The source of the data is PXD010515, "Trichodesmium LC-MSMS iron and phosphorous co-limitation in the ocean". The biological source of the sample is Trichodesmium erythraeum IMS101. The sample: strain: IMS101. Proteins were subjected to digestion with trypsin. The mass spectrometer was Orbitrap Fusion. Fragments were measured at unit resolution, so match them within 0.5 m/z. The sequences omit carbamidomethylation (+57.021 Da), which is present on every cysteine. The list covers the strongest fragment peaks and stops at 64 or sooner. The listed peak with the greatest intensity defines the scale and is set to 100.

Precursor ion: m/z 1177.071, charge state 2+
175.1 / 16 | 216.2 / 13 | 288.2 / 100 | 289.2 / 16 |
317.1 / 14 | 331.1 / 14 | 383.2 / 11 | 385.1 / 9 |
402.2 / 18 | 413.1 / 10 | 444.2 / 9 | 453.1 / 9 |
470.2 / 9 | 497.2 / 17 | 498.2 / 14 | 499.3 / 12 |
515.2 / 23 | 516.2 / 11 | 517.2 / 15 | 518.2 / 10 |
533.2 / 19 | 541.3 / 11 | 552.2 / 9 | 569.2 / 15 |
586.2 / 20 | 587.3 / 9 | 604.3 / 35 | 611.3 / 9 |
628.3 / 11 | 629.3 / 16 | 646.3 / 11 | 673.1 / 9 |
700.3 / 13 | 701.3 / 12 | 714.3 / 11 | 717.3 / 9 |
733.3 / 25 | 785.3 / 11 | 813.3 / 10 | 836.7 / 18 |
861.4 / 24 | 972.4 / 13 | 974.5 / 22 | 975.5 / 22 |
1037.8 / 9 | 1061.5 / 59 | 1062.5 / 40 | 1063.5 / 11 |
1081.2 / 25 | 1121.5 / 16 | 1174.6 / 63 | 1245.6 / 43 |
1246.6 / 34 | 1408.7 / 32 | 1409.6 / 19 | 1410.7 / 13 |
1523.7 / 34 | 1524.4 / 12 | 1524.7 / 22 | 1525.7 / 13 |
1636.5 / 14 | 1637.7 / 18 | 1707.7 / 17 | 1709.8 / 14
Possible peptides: {"MANTDLALDYALSLQESGGDIR": 0.99}
Formula: C99H161N27O37S | Matched intensity: 60% | Bond coverage: 15 of 21 | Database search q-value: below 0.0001 | Protein's organism: Trichodesmium erythraeum | Measured neutral mass: 2352.127 Da
Ion assignments:
ion	m/z
y1 or a2	175.1
y2	288.2
b3	317.1
y3-H2O	385.1
b5-H2O	515.2
y5	517.2
b5	533.2
y6-H2O	586.2
y6	604.3
b6-H2O	628.3
b6-NH3	629.3
b6	646.3
b7-NH3	700.3
b7	717.3
y7	733.3
b8-NH3	813.3
y8	861.4
y9	974.5
y10	1061.5
y10 13C	1062.5
y11	1174.6
y12	1245.6
y12 13C	1246.6
y13	1408.7
y13 13C	1409.6
y14	1523.7
y16	1707.7